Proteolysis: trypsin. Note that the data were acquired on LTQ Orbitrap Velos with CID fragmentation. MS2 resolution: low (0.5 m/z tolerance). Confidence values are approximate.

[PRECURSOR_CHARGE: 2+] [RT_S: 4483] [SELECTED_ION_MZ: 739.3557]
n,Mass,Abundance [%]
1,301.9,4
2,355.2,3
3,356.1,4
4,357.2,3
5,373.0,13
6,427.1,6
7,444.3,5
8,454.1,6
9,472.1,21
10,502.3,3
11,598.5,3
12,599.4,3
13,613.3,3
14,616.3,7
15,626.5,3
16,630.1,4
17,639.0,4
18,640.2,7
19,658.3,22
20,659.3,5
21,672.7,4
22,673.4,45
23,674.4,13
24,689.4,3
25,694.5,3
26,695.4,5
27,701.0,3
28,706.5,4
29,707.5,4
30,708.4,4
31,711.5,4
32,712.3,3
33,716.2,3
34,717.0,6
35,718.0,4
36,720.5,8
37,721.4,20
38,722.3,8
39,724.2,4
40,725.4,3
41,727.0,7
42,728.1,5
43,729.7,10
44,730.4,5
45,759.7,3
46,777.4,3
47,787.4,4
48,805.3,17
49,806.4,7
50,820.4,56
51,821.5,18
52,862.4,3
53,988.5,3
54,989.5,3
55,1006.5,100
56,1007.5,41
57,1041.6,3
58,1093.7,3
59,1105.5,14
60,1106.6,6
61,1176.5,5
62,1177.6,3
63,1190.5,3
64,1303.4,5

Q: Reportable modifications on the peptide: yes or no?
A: No, none.

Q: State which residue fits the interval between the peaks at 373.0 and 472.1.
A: Gap: 99.1 | Match: valine (V) | Residue mass: 99.1

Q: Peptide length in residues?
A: Number of residues: 13.

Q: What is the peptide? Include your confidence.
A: DGEAVWFGNDVLR - near certain, 99%

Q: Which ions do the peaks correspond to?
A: y4 = 502.3; y5 +N = 616.3; y6 +G = 673.4; y7 +F = 820.4; y8 +W = 1006.5; y9 +V = 1105.5; y10 +A = 1176.5; b4 = 373.0; b5 +V = 472.1; b6 +W = 658.3; b7 +F = 805.3; b8 +G = 862.4; b11 +NDV = 1190.5; y5-17 = 599.4; y8-18 = 988.5; y8-17 = 989.5; b4-18 = 355.2; b5-18 = 454.1; b6-18 = 640.2; a5 = 444.3; a7 = 777.4; b6+i = 659.3; y6+i = 674.4; b7+i = 806.4; y7+i = 821.5; y8+i = 1007.5; y9+i = 1106.6; y10+i = 1177.6

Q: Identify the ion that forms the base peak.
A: The ion y8 accounts for m/z 1006.5: the last 8 residues (WFGNDVLR), charge 1+.

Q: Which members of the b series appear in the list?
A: b4, b5, b6, b7, b8 and b11.

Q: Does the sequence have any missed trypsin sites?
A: Missed sites: 0.